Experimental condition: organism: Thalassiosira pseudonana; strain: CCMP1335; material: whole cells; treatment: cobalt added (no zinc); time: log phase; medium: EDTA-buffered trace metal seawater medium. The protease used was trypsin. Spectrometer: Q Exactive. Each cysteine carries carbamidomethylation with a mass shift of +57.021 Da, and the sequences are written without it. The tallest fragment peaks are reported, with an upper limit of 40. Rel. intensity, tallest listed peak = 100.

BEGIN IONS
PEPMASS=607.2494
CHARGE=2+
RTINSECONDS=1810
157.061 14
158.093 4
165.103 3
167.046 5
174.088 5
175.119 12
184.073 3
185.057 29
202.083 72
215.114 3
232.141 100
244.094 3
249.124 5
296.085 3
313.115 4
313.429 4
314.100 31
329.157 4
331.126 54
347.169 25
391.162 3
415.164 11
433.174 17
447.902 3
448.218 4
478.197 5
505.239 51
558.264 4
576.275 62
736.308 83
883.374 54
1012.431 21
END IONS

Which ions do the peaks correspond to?
175.12 y1 +R | 232.14 y2 +G | 347.17 y3 +D | 448.22 y4 +T | 505.24 y5 +G | 576.28 y6 +A | 736.31 y7 +C | 883.37 y8 +F | 202.08 b2 +SN | 331.13 b3 +E | 478.20 b4 +F | 158.09 y1-NH3 | 215.11 y2-NH3 | 329.16 y3-H2O | 558.26 y6-H2O | 184.07 b2-H2O | 185.06 b2-NH3 | 313.12 b3-H2O | 314.10 b3-NH3 | 174.09 a2 | 244.09 int. NE | 391.16 int. NEF

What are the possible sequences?
SNEFCAGTDGR
How sure: confident, 99%

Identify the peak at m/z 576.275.
You are looking at y6 at m/z 576.275, which corresponds to the last 6 residues (AGTDGR), charge 1+.